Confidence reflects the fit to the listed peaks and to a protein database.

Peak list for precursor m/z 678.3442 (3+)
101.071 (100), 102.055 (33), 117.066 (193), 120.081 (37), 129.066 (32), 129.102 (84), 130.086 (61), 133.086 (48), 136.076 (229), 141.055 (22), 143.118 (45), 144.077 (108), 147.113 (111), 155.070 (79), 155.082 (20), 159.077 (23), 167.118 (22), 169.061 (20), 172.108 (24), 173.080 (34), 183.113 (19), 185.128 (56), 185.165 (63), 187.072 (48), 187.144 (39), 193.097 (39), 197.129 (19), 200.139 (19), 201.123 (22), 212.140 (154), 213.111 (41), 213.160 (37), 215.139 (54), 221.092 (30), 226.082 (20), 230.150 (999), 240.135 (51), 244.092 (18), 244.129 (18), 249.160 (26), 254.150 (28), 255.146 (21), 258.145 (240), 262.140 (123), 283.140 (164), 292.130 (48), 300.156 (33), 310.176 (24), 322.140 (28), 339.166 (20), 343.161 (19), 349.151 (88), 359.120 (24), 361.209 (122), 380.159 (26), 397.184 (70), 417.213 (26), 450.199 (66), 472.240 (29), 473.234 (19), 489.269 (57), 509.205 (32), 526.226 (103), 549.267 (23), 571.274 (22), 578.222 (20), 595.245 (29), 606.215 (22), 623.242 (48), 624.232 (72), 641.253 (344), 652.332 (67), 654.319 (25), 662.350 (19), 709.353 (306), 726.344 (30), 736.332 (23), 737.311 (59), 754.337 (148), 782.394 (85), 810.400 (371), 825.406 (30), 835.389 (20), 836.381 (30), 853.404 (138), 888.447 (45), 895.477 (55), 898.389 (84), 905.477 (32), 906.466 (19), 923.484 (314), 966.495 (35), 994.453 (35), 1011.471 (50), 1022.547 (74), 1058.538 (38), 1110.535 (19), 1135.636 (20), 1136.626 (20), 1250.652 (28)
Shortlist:
* (cam)-SLPGQNEDLVLTGYQVDK (moderate)
Precursor neutral mass: 2032.011 Da
Interpreted peaks: 101.071 is imm. Q, 102.055 is imm. E, 117.066 is a1, 129.102 is y1-H2O, 130.086 is y1-NH3, 136.076 is imm. Y, 147.113 is y1, 155.082 is internal PG, 159.077 is internal TG, 185.165 is internal LV-CO, 187.144 is internal LT-CO, 193.097 is internal GY-CO, 197.129 is internal LT-H2O, 213.160 is internal LV, 215.139 is internal LT, 221.092 is internal GY, 226.082 is internal NE-H2O, 230.150 is a2, 240.135 is b2-H2O, 244.092 is internal NE, 244.129 is y2-H2O, 258.145 is b2, 262.140 is y2, 283.140 is internal PGQ, 292.130 is internal YQ, 322.140 is internal TGY, 343.161 is internal QVD, 349.151 is internal GYQ, 359.120 is internal NED, 361.209 is y3, 397.184 is internal PGQN, 450.199 is internal TGYQ, 472.240 is y4-NH3, 489.269 is y4, 526.226 is internal PGQNE, 641.253 is internal PGQNED, 652.332 is y5, 654.319 is b6, 709.353 is y6, 810.400 is y7, 888.447 is y16^2, 898.389 is b8, 905.477 is y8-H2O, 923.484 is y8, 994.453 is b9-NH3, 1011.471 is b9, 1022.547 is y9, 1110.535 is b10, 1135.636 is y10, 1250.652 is y11

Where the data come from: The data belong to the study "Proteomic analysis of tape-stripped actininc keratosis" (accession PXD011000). The origin of the sample is Homo sapiens. Sample details: material: skin stratum corneum (tape strip); clinical group: normal skin. Enzymatic digestion was performed using trypsin. The spectra come from Q Exactive, and fragmentation was by HCD.